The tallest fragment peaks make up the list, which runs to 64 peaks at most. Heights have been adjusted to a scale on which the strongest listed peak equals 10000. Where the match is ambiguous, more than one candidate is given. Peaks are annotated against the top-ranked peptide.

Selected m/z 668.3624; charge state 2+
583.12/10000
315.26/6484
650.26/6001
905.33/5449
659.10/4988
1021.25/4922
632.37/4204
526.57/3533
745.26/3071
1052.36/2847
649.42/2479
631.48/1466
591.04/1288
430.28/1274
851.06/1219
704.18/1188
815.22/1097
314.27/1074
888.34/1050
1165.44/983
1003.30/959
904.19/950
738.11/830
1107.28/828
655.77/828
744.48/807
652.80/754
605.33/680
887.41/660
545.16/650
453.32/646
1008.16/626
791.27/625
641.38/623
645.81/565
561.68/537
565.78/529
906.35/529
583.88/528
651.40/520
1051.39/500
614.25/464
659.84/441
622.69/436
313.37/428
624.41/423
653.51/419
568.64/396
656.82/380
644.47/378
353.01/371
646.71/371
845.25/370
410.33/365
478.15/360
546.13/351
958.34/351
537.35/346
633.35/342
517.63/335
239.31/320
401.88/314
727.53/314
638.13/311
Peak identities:
y2	315.26
y3	430.28
y4	545.16
y5	632.37
y6	745.26
y7	905.33
y7^2+	453.32
y8	1052.36
y8^2+	526.57
y9	1165.44
y9^2+	583.12
b5	591.04
b6	704.18
b7	791.27
b9	1021.25
y5-H2O	614.25
y7-H2O	887.41
b9-H2O	1003.30
b8-H2O or y7-NH3	888.34
parent-H2O^2+	659.10
y5 isotope	633.35
Rank 1: AVLFC(cam)LSDDK(+6)R(+6) (99%)
PTMs: carbamidomethylation on C5, a heavy SILAC label on K10 and a heavy SILAC label on R11
Chemical formula: C45[13C]12H94N16O18S
Backbone bonds with an ion: 8 of 10
Source protein: Cofilin-2 (Cfl2, P45591)
Position in protein: 35-45
Protein's organism: Mus musculus
Order not fixed by the main ion series: A1-V2, K10-R11

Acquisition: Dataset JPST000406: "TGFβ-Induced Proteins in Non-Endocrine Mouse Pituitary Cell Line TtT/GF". The sample analysed here came from Mus musculus. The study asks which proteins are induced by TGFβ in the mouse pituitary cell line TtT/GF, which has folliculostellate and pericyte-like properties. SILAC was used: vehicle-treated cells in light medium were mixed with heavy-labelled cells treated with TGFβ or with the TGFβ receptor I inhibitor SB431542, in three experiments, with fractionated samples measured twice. Peptides were produced with trypsin as the protease. For these measurements the instrument was LTQ Orbitrap. Fragments were measured at unit resolution, so match them within 0.5 m/z.